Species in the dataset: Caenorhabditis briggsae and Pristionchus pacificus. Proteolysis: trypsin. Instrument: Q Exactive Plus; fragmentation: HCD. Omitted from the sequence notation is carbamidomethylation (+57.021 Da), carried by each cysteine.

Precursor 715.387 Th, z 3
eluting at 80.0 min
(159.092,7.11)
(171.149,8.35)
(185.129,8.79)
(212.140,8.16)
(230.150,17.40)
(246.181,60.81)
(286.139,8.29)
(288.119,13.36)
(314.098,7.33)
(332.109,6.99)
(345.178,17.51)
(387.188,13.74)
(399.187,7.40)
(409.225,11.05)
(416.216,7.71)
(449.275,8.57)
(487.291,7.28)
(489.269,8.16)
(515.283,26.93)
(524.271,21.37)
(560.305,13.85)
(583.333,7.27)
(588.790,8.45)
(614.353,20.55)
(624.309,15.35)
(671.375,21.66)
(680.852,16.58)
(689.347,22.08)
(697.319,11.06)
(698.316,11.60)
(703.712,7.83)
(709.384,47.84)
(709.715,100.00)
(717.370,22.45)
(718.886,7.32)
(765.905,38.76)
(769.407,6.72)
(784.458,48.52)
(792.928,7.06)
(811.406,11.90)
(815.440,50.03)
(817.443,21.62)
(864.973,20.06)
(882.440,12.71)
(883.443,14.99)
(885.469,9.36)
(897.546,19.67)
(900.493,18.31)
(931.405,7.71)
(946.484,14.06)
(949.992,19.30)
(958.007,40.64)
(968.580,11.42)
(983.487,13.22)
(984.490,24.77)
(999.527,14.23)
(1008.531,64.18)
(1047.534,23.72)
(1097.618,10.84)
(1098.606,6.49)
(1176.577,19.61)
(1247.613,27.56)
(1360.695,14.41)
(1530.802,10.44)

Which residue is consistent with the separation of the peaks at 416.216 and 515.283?
The spacing comes out at 99.067. That corresponds to valine (V), residue mass 99.068.

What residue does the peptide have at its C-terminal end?
K, that is, lysine.

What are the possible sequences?
KTDAVVGILAETEKEANEVK (confidence 99%)

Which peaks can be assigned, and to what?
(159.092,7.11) ?
(171.149,8.35) ?
(185.129,8.79) internal LA
(212.140,8.16) b2-H2O
(230.150,17.40) b2
(246.181,60.81) y2
(286.139,8.29) internal DAV
(288.119,13.36) internal TDA
(314.098,7.33) ?
(332.109,6.99) ?
(345.178,17.51) b3
(387.188,13.74) internal EKE
(399.187,7.40) b4-NH3
(409.225,11.05) y7++
(416.216,7.71) b4
(449.275,8.57) b9++
(487.291,7.28) a5
(489.269,8.16) y4
(515.283,26.93) b5
(524.271,21.37) y9++
(560.305,13.85) y5
(583.333,7.27) ?
(588.790,8.45) y10++
(614.353,20.55) b6
(624.309,15.35) y11++
(671.375,21.66) b7
(680.852,16.58) y12++
(689.347,22.08) y6
(697.319,11.06) ?
(698.316,11.60) ?
(703.712,7.83) ?
(709.384,47.84) parent-H2O+++
(709.715,100.00) parent-NH3+++
(717.370,22.45) ?
(718.886,7.32) ?
(765.905,38.76) y14++
(769.407,6.72) ?
(784.458,48.52) b8
(792.928,7.06) b15++
(811.406,11.90) ?
(815.440,50.03) y15++
(817.443,21.62) y7
(864.973,20.06) y16++
(882.440,12.71) ?
(883.443,14.99) ?
(885.469,9.36) b17++
(897.546,19.67) b9
(900.493,18.31) y17++
(931.405,7.71) ?
(946.484,14.06) y8
(949.992,19.30) b18++
(958.007,40.64) y18++
(968.580,11.42) b10
(983.487,13.22) ?
(984.490,24.77) ?
(999.527,14.23) b19++
(1008.531,64.18) y19++
(1047.534,23.72) y9
(1097.618,10.84) b11
(1098.606,6.49) ?
(1176.577,19.61) y10
(1247.613,27.56) y11
(1360.695,14.41) y12
(1530.802,10.44) y14

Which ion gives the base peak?
The peak at m/z 709.715 is the ion parent-NH3+++, which here means the whole peptide after loss of ammonia.

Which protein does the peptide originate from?
Lam-1 (WBGene00098403, A0A2A6CB13, Pristionchus pacificus), residues 1280 to 1299.